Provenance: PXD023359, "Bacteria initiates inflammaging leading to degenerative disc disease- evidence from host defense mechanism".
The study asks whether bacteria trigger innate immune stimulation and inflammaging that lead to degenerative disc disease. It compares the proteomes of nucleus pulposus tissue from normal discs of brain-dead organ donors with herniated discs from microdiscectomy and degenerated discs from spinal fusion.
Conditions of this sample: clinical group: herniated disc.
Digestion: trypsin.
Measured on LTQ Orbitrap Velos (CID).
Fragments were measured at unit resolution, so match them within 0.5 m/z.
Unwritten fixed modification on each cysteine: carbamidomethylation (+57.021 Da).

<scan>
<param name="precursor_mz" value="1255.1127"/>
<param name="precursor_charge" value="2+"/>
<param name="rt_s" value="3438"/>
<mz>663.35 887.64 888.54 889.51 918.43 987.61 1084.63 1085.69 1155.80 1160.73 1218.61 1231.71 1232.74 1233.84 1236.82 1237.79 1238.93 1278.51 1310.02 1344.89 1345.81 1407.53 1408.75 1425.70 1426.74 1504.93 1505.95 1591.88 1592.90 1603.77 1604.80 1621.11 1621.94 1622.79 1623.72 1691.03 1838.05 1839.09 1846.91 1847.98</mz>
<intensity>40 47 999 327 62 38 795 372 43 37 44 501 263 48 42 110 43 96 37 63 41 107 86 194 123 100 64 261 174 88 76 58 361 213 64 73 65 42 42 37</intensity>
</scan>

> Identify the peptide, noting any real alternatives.
- AQGQDGDFVSCIFPVPQLFDLR (confidence 0.99)

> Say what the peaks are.
m/z 663.35: y5
m/z 888.54: y7
m/z 987.61: y8
m/z 1084.63: y9
m/z 1231.71: y10
m/z 1344.89: y11
m/z 1504.93: y12
m/z 1591.88: y13
m/z 1691.03: y14
m/z 1838.05: y15
m/z 1155.80: y20++
m/z 918.43: b9
m/z 1278.51: b12
m/z 1425.70: b13
m/z 1621.94: b15
m/z 1846.91: b17
m/z 1407.53: b13-H2O
m/z 1603.77: b15-H2O
m/z 889.51: y7 isotope
m/z 1085.69: y9 isotope
m/z 1232.74: y10 isotope
m/z 1345.81: y11 isotope
m/z 1426.74: b13 isotope
m/z 1505.95: y12 isotope
m/z 1592.90: y13 isotope
m/z 1622.79: b15 isotope
m/z 1839.09: y15 isotope
m/z 1847.98: b17 isotope